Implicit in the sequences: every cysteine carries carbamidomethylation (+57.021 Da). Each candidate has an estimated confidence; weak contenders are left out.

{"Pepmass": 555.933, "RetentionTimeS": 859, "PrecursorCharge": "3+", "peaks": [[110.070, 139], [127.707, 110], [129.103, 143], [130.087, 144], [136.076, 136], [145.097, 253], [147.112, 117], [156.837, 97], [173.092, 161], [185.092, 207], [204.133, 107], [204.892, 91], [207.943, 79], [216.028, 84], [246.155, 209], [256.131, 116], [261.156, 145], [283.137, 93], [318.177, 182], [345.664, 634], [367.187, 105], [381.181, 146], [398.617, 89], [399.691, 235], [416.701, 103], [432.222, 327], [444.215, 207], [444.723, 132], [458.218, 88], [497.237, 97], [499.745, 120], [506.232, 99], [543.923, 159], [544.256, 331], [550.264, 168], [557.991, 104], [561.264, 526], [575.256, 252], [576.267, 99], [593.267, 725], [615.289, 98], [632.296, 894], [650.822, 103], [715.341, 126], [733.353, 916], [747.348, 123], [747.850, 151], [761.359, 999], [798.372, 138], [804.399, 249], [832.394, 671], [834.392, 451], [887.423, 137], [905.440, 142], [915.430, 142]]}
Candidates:
1. GREYSPAATTAENGGGK, 99%
Modified residues: none
Molecular formula: C68H108N22O27
Intensity explained: 79%
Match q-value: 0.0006
Observed mass: 1664.777 Da
Explained peaks: b7 at 761.36, y8 at 733.35, y7 at 632.30, b5 at 593.27, b8 at 832.39, b6++ at 345.66, y6 at 561.26, y9 at 834.39, b11-H2O++ at 544.26, y5 at 432.22, internal AT-CO at 145.10, b5-H2O at 575.26, a8 at 804.40, internal SP at 185.09, y10-H2O++ at 444.22, y4 at 318.18, precursor-NH3+++ at 550.26, internal AT at 173.09, b7++ at 381.18, y3 at 261.16, y1-NH3 at 130.09, y1-H2O at 129.10, b9-H2O at 915.43, y10 at 905.44, y10-H2O at 887.42, immonium Y at 136.08, y8-H2O at 715.34, y1 at 147.11, internal SPA at 256.13, y2 at 204.13, b8++ at 416.70, b4 at 506.23, b9-H2O++ at 458.22

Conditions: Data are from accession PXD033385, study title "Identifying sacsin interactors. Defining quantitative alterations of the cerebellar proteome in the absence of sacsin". The study's record names Homo sapiens and Mus musculus. Sample conditions: strain: C57BL/6; material: cerebellum; genotype: wild type; extract: whole tissue lysate (8 M urea); method: Orbitrap Exploris 480. The peptides come from proteins digested with trypsin. Precursor fragmentation: HCD.